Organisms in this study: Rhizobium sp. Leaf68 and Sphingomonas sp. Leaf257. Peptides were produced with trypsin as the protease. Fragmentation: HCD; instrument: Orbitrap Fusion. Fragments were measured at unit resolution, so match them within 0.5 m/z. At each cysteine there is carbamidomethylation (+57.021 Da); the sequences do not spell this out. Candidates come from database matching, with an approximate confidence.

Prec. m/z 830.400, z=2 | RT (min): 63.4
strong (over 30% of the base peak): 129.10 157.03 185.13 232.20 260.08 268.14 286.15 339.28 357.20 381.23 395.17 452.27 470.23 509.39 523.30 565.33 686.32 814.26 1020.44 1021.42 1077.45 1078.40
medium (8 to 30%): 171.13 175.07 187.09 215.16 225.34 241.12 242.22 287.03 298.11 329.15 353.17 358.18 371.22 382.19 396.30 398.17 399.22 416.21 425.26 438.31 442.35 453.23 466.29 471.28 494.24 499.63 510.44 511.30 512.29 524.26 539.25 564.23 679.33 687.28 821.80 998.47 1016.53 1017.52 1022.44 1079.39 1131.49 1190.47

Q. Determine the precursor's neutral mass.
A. (m/z − 1.00728) × 2 = 1658.785 Da.

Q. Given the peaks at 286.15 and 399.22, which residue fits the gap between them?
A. Subtraction gives 113.07, which matches the residue mass of leucine or isoleucine (L/I) (113.08).

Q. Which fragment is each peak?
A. y1 at 175.07 | y4 at 564.23 | y5 at 679.33 | y8 at 1020.44 | y9 at 1077.45 | y9(2+) at 539.25 | y10 at 1190.47 | b2 at 185.13 | b3 at 286.15 | b4 at 399.22 | b5 at 470.23 | y3-NH3 at 416.21 | b3-H2O at 268.14 | b4-H2O at 381.23 | b5-H2O at 452.27 | b6-H2O at 565.33 | a4 at 371.22 | a5 at 442.35 | a2 or y1-H2O at 157.03 | b4-H2O isotope at 382.19 | b5-H2O isotope at 453.23 | b5 isotope at 471.28 | y8 isotope at 1021.42 | y9 isotope at 1078.40

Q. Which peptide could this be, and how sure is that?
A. IATIAIGPEDDMEER - 99%

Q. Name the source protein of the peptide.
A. PTS fructose transporter subunit IIA (NS258_09735, A0A147J3A6, Sphingomonas sanguinis), residues 30 to 44 (shared; other genes: 1).

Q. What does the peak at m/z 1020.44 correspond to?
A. The ion at m/z 1020.44 is y8, corresponding to the last 8 residues (PEDDMEER), charge 1+.

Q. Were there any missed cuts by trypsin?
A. No, none.

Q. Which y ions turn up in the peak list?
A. y1, y4, y5, y8, y9 and y10.